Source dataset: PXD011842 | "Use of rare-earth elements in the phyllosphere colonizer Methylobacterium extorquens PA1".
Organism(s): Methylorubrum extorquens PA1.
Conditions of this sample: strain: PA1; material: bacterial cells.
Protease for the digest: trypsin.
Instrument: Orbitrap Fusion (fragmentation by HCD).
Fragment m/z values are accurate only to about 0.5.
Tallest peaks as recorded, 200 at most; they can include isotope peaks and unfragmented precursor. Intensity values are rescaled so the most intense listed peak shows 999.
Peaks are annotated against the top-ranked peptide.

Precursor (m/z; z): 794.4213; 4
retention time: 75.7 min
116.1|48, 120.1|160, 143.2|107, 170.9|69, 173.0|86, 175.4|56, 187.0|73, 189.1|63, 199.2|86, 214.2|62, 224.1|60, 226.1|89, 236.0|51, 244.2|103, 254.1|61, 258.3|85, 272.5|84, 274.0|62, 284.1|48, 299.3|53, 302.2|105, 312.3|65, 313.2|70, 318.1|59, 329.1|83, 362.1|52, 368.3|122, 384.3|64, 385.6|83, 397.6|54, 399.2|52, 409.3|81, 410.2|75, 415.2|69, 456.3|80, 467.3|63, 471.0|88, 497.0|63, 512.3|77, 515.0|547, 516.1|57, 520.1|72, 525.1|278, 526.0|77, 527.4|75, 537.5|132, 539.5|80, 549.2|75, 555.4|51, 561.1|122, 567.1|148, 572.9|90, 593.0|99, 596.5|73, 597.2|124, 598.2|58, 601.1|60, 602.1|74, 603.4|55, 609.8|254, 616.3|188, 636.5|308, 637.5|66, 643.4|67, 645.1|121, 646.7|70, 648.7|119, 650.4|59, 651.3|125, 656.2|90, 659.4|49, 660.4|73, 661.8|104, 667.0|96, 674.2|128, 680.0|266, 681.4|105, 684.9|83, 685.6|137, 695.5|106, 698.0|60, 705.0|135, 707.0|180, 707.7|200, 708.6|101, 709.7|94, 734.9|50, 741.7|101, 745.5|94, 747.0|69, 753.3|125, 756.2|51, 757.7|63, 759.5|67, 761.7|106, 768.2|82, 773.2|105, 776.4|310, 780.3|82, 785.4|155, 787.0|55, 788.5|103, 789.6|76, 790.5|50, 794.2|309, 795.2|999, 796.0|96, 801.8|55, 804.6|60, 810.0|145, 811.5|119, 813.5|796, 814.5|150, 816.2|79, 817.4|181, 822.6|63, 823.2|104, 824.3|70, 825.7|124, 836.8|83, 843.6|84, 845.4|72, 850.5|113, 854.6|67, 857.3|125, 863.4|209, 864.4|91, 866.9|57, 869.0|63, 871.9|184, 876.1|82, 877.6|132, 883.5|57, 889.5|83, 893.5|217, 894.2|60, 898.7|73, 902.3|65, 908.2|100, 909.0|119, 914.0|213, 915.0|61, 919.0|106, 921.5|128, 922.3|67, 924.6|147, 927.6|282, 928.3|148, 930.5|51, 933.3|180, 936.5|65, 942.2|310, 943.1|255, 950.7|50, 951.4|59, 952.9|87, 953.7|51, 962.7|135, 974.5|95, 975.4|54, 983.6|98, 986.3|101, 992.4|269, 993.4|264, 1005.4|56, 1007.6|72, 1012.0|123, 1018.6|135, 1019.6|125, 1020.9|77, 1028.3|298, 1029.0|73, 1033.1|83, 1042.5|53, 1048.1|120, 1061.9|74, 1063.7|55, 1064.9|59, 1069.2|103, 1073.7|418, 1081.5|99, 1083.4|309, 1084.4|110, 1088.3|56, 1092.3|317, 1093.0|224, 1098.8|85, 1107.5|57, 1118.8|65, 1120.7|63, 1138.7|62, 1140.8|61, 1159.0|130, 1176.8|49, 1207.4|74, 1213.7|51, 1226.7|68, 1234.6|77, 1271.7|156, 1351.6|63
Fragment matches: 745.5 y5, 515.0 y8++ +PDA, 813.5 y15++, 942.2 y18++ +GTV, 1063.7 y21++ +AAT, 1092.3 y22++ +G, 927.6 y30+++, 143.2 b2 +AA, 822.6 b11, 893.5 b12 +A, 1120.7 b15 +VGA, 974.5 b13-H2O, 992.4 b13 or y19++, 1028.3 y8 or y20++, 975.4 b13-H2O 13C
Sequences that fit:
#1 AAGPVGGVVGGAVGAATGTVGGVLGVDPDARREER 99%
Monoisotopic mass: 3173.6541 Da; Precursor mass error: +0.6 ppm; Intensity explained: 15%; Cleavages seen: 11 of 34; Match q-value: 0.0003; Species: Methylorubrum extorquens; Measured neutral mass: 3173.656 Da; Order not fixed by the main ion series: G3-V5, G6-G11, A16-T17, G18-V20, G21-D27, P28-A30, R31-R35